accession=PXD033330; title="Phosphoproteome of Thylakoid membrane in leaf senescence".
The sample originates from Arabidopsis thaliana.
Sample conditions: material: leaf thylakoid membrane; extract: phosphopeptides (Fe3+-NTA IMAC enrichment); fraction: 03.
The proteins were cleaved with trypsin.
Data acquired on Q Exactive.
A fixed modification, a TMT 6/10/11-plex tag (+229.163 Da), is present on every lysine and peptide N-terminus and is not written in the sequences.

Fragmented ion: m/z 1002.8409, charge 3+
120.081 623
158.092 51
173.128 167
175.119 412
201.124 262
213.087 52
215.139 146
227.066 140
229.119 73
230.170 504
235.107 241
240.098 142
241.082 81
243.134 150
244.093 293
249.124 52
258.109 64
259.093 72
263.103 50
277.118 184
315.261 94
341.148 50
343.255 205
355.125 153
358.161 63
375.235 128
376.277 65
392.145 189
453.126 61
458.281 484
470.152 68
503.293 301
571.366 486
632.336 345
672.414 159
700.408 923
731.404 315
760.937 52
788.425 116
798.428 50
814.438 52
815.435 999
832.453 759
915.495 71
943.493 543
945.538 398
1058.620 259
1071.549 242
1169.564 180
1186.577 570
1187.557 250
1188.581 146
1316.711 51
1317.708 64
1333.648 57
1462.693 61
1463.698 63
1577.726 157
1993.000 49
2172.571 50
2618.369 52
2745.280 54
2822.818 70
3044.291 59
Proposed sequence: IDLEDQQDFEDLEELLTVEQTVR (prob. 99%)
Elemental formula: C127[13C]4H209N30[15N]O49; Backbone bonds with an ion: 20 of 22; Measured neutral mass: 3005.501 Da
Peak assignments: 120.08 [imm. F] | 158.09 [y1-NH3+] | 173.13 [internal TV-CO] | 175.12 [y1+] | 201.12 [internal TV] | 215.14 [internal LT] | 229.12 [internal DL] | 230.17 [tag ion] | 235.11 [internal DF-CO] | 240.10 [internal EQ-H2O] | 241.08 [internal EE-H2O] | 243.13 [internal LE] | 244.09 [internal DQ] | 249.12 [internal FE-CO] | 258.11 [internal EQ] | 259.09 [internal EE] | 263.10 [internal DF] | 277.12 [internal FE] | 315.26 [a1+] | 343.26 [b1+] | 358.16 [internal DLE] | 375.24 [y3+] | 392.15 [internal DFE] | 458.28 [b2+] | 503.29 [y4+] | 571.37 [b3+] | 632.34 [y5+] | 672.41 [a4+] | 700.41 [b4+] | 731.40 [y6+] | 814.44 [y7-H2O+] | 815.44 [b5+] | 832.45 [y7+] | 915.50 [a6+] | 943.49 [b6+] | 945.54 [y8+] | 1058.62 [y9+] | 1071.55 [b7+] | 1186.58 [b8+] | 1316.71 [y11+] | 1317.71 [y11+ isotope] | 1333.65 [b9+] | 1462.69 [b10+] | 1463.70 [b10+ isotope] | 1577.73 [b11+]